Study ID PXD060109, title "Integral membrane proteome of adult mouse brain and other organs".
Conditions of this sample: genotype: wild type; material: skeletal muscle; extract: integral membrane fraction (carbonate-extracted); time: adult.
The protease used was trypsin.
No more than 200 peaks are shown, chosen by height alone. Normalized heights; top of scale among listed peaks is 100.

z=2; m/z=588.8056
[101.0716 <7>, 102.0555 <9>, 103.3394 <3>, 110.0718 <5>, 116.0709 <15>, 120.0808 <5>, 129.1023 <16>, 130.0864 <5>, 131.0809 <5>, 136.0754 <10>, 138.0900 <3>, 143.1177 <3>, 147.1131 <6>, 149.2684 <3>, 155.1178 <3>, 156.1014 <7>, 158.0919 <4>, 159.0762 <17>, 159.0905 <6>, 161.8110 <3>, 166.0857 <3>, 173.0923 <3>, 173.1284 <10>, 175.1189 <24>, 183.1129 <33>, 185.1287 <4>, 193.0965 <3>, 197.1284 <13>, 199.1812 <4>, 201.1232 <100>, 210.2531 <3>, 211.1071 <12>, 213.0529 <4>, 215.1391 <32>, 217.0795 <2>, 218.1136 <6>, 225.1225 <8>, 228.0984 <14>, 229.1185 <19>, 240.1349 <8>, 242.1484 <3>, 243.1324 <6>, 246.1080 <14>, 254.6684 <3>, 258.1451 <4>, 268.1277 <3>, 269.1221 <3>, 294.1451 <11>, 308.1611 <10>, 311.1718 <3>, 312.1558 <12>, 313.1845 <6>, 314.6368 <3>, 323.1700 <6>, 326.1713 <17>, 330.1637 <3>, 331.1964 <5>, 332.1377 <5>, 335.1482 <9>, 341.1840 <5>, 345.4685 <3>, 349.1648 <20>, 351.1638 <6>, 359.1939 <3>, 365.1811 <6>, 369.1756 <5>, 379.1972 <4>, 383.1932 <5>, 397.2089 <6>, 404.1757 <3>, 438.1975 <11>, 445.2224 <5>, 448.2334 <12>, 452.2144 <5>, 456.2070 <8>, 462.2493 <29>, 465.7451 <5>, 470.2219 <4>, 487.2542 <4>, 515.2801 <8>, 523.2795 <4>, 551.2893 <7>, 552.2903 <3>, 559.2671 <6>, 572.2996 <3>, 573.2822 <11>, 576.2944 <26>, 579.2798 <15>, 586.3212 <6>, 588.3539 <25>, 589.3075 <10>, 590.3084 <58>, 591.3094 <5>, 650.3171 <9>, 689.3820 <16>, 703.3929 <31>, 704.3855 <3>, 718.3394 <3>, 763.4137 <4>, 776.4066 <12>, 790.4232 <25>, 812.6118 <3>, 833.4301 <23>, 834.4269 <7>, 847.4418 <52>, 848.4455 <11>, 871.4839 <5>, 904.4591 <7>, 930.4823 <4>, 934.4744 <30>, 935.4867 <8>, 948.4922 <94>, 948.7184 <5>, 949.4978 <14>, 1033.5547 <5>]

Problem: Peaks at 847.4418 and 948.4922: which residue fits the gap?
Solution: The peaks are 101.0504 apart, matching threonine (T) with residue mass 101.0477.

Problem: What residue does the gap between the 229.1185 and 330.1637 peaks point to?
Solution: The spacing of 101.0452 matches threonine (T), whose residue mass is 101.0477.

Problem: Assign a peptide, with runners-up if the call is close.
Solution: EVTGSIQLC[Propionamide]R (90%)

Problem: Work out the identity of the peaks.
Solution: 101.0716 = Imm-Q | 102.0555 = a1 | 131.0809 = internal TG-CO | 158.0919 = y1-NH3 | 159.0762 = internal TG | 175.1189 = y1 | 201.1232 = a2 | 211.1071 = b2-H2O | 228.0984 = internal TGS-H2O | 229.1185 = b2 | 240.1349 = internal VTG-H2O | 242.1484 = internal IQ | 246.1080 = internal TGS | 258.1451 = internal VTG | 312.1558 = b3-H2O | 330.1637 = b3 | 332.1377 = y2-NH3 | 349.1648 = y2 | 359.1939 = internal TGSI | 369.1756 = b4-H2O | 445.2224 = y3-NH3 | 456.2070 = b5-H2O | 462.2493 = y3 | 465.7451 = y8-H2O++ | 515.2801 = y9-H2O++ | 572.2996 = y4-H2O | 573.2822 = y4-NH3 | 703.3929 = y5 | 790.4232 = y6 | 847.4418 = y7 | 848.4455 = y7 isotope | 930.4823 = y8-H2O | 948.4922 = y8 | 949.4978 = y8 isotope

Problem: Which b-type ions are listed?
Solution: b2 and b3.

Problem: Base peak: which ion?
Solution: At m/z 201.1232: a2, corresponding to the first 2 residues (EV), charge 1+, minus CO.

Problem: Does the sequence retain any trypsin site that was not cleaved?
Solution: No, none.

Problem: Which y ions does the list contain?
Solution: y1, y2, y3, y5, y6, y7 and y8.